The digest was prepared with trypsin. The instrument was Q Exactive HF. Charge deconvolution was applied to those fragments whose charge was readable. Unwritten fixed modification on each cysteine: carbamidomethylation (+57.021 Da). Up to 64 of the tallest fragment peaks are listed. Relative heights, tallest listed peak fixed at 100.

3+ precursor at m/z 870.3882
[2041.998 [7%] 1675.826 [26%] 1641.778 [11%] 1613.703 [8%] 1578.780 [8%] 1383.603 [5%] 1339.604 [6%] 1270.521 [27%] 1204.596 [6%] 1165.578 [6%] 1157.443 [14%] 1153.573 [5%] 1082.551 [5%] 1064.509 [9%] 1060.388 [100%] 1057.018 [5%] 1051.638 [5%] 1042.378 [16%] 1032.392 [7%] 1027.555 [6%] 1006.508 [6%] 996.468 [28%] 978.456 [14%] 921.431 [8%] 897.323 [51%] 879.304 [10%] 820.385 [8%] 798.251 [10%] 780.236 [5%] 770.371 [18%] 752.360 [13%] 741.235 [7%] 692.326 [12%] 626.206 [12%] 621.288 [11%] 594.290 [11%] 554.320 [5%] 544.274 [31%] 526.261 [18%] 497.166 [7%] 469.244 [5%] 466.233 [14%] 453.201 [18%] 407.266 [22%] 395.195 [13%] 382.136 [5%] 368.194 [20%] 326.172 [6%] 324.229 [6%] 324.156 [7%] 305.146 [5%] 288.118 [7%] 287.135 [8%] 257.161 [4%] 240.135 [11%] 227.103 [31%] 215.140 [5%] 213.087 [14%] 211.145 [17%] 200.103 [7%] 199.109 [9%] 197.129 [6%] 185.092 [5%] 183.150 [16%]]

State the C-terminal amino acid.
G, glycine.

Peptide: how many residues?
It contains 24 residues.

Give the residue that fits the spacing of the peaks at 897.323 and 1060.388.
The peaks are 163.065 apart, matching tyrosine (Y) with residue mass 163.063.

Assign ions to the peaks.
305.146: y3, 544.274: y6, 770.371: y8, 996.468: y10, 382.136: b3, 497.166: b4, 626.206: b5, 741.235: b6, 798.251: b7, 897.323: b8, 1060.388: b9, 1157.443: b10, 1270.521: b11, 1383.603: b12, 1613.703: b14, 287.135: y3-H2O, 288.118: y3-NH3, 526.261: y6-H2O, 752.360: y8-H2O, 978.456: y10-H2O, 1042.378: b9-H2O, 1032.392: a9, 183.150: PL-CO internal, 197.129: LT-H2O internal, 199.109: EP-CO internal, 200.103: AQ internal, 211.145: PL internal, 215.140: LT internal, 227.103: EP internal, 240.135: PAA internal, 324.156: PEP internal, 324.229: PLL internal, 368.194: PAAQ internal, 395.195: PEPA internal, 453.201: EPEP internal, 466.233: PEPAA internal, 469.244: PAAQT internal, 554.320: PLLTE internal, 594.290: PEPAAQ internal, 621.288: PEPEPA internal

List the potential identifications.
EDHDEN(deam)GVYPLLTEPEPEPAAQTG [99%]

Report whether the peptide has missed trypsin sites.
Count: 0.

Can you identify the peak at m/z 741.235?
The ion b6 gives the peak at m/z 741.235; it corresponds to the first 6 residues (EDHDEN), charge 1+.

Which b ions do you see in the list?
b3, b4, b5, b6, b7, b8, b9, b10, b11, b12 and b14.